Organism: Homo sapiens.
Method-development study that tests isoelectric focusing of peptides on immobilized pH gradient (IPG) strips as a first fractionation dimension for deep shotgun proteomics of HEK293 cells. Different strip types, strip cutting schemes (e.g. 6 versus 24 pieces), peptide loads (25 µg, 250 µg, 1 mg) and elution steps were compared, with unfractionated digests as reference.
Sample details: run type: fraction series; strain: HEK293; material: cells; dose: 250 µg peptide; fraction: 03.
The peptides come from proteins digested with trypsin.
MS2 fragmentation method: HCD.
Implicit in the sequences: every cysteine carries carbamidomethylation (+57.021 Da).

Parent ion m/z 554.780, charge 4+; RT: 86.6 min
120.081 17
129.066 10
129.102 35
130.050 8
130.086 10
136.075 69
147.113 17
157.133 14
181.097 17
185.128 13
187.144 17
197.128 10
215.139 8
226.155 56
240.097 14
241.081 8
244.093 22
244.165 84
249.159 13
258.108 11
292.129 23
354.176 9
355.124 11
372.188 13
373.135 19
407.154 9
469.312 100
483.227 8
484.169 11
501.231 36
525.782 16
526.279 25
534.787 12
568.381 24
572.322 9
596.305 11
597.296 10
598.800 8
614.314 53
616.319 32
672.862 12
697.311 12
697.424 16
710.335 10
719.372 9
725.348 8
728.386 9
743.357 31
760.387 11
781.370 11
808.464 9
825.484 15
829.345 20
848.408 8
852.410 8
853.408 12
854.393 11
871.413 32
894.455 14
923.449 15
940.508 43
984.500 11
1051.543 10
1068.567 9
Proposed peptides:
* KNEELEQLYQDQEVPKPK at M+1 (prob. 90%)
Bonds covered: 14 of 17
From protein: Pyridoxine-5'-phosphate oxidase (PNPO, Q9NVS9)
Location: 187-204
Measured neutral mass: 2215.091 Da (M+1 peak)
Stretches of unproven order: K1-E3, P15-K16
Ion assignments:
mz,ion
469.312,y4
244.165,y2
136.075,Imm-Y
226.155,y2-18
614.314,b5
940.508,y8
501.231,b4
129.102,y1-18
871.413,b7
616.319,y10^2
743.357,b6
526.279,y9-17^2
568.381,y5
292.129,int. YQ
244.093,int. NE
373.135,int. NEE
147.113,y1
697.424,y6
525.782,y9-18^2
825.484,y7
240.097,int. EQ-18
372.188,b3
853.408,b7-18
534.787,y9^2
672.862,y11^2
258.108,int. EQ
854.393,b7-17
355.124,int. NEE-18
596.305,b5-18
984.500,b8
197.128,int. VP
130.086,y1-17
1051.543,y9-17
1068.567,y9
407.154,int. YQD
354.176,b3-18
725.348,b6-18